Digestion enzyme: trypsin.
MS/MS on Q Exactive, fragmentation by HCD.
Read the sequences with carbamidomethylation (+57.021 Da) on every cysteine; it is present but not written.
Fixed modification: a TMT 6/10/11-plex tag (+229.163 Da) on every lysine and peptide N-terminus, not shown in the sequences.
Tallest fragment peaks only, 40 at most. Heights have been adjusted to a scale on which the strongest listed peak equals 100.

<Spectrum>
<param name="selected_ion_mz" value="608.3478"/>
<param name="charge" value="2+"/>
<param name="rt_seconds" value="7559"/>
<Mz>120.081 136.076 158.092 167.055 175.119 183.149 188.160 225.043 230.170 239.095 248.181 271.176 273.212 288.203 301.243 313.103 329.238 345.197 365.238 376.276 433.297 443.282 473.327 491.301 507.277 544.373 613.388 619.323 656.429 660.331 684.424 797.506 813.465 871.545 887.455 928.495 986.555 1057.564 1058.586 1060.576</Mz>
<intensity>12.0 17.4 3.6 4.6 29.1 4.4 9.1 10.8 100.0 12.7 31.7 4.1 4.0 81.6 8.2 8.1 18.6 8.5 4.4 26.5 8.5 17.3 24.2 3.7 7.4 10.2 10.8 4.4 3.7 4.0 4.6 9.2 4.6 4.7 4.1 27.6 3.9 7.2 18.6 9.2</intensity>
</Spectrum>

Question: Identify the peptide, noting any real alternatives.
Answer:
- VNIGAEDLR | high

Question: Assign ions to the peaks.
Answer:
mz,ion
158.092,y1-17
175.119,y1
230.170,intact tag
271.176,y2-17
288.203,y2
301.243,a1
329.238,b1
443.282,b2
613.388,b4
656.429,a5
660.331,y6
684.424,b5
813.465,b6
887.455,y8
928.495,b7

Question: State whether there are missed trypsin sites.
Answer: None.

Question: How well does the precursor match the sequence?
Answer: Compared with the calculated m/z (608.3484), the error amounts to -0.9 ppm.

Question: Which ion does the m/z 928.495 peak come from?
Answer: m/z: 928.495 | Ion: b7 | Description: the first 7 residues (VNIGAED), charge 1+

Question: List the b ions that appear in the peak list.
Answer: b1, b2, b4, b5, b6 and b7.